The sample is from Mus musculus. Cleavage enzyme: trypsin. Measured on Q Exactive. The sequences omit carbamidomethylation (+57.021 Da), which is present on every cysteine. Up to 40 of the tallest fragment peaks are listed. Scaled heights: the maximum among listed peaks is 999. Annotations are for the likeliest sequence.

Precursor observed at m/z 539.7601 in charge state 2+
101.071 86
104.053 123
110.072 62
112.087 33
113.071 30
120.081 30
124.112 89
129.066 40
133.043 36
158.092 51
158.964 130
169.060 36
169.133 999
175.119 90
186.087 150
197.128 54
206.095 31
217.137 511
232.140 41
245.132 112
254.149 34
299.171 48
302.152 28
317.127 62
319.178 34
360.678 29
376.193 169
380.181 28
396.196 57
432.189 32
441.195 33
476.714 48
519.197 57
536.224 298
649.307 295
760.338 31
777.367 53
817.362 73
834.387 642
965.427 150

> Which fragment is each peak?
175.119: y1 +R
232.140: y2 +G
376.193: y4 +GS
536.224: y5 +C
649.307: y6 +L
777.367: y7 +Q
834.387: y8 +G
965.427: y9 +M
245.132: b2 +LM
302.152: b3 +G
158.092: y1-17
519.197: y5-17
380.181: y7-18^2
817.362: y8-17
217.137: a2
186.087: int. GQ
299.171: int. GQL
317.127: int. MGQ
101.071: Imm-Q
104.053: Imm-M
112.087: Imm-R-17
133.043: Imm-C(cam)

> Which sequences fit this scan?
LMGQLCGSGR (very high)

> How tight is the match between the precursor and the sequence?
Calc. m/z 539.7602, error -0.3 ppm.